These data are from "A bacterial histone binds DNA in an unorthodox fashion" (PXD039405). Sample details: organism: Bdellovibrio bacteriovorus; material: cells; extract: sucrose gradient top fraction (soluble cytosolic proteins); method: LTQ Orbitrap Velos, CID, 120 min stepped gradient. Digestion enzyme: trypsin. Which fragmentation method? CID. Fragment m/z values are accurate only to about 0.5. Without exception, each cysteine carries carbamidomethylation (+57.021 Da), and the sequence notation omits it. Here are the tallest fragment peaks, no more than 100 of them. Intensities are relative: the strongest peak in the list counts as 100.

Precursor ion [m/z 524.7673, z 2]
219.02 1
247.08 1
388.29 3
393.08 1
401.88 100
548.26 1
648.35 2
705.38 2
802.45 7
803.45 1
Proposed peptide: DMPGFIVNR (confident)
Formula: C46H73N13O13S
Monoisotopic mass: 1047.5172 Da
Precursor mass error: +2.8 ppm
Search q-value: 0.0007
Peak identities: y_3 (388.29) | y_7 (802.45) | y_7^2+ (401.88) | b_2 (247.08) | b_5 (548.26) | y_7 13C (803.45)